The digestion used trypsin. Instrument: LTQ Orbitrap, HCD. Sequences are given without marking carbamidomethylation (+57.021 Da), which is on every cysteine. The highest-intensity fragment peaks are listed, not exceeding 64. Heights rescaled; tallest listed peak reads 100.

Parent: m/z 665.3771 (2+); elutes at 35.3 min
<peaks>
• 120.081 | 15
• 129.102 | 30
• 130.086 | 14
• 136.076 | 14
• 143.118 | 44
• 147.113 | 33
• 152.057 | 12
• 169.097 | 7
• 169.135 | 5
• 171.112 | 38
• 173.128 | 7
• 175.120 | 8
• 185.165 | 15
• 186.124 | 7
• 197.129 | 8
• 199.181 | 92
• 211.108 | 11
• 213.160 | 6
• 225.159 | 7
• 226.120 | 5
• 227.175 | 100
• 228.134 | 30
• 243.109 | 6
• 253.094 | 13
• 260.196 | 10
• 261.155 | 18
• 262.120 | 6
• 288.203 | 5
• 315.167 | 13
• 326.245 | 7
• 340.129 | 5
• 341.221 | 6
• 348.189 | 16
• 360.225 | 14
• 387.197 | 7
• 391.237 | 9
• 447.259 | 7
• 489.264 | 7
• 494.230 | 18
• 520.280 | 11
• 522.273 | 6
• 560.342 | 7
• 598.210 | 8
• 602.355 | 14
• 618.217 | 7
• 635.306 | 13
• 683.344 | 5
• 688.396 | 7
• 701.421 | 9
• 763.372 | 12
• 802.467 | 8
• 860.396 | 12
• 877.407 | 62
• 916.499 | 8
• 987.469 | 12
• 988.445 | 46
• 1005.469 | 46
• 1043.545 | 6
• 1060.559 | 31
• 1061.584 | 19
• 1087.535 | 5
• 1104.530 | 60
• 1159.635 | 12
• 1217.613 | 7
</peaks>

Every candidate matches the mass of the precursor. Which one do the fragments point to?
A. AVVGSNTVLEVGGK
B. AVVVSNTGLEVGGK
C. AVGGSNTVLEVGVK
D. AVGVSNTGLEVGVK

The answer is AVVGSNTVLEVGGK, option A.

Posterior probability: 99%
Labelled peaks: y1-H2O at 129.102 | y1-NH3 at 130.086 | a2 at 143.118 | y1 at 147.113 | b2 at 171.112 | y2-H2O at 186.124 | y3 at 261.155 | internal NTV at 315.167 | y4 at 360.225 | y5 at 489.264 | y11-NH3²⁺ at 522.273 | y6 at 602.355 | y7 at 701.421 | y8 at 802.467 | y9 at 916.499 | y11-NH3 at 1043.545 | y11 at 1060.559 | y12 at 1159.635